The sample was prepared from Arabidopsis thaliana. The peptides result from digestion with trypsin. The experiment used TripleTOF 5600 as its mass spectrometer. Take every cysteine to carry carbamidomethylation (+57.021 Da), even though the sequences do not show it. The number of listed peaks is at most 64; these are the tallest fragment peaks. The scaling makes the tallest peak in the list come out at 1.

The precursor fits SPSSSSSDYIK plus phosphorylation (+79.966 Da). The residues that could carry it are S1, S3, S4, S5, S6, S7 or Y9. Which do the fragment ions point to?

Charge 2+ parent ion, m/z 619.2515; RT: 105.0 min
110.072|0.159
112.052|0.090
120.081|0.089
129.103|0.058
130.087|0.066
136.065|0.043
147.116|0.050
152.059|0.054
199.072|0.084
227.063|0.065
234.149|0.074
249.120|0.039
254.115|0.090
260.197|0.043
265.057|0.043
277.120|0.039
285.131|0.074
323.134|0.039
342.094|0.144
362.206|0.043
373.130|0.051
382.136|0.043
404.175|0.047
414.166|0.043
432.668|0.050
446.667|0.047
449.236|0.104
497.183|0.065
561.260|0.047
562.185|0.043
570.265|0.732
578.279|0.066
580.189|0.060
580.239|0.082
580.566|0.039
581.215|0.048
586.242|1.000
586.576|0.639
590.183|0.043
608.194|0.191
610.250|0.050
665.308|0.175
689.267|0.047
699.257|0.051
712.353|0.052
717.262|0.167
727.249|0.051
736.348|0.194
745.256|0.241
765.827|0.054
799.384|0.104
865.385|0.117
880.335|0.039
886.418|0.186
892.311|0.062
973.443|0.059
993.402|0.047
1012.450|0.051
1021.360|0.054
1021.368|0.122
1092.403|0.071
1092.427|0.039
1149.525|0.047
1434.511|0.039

Evidence: b2 at 265.057 and y9 at 973.443. Fits S1. Does not fit S3. The fragment evidence, b2 at 265.057, y8 at 886.418 and y9 at 973.443, agrees with S1 but not with S4. Fits S1, not S5: y7 at 799.384, y8 at 886.418 and y9 at 973.443. Site = S1; peptide = S(ph)PSSSSSDYIK.

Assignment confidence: almost certain, 99%
Assigned peaks:
129.103 → y1-H2O
130.087 → y1-NH3
254.115 → b3-H3PO4
260.197 → y2
265.057 → b2
570.265 → prec-H3PO4++
610.250 → prec-H2O++
712.353 → y6
717.262 → b8-H3PO4
799.384 → y7
880.335 → b9-H3PO4
886.418 → y8
973.443 → y9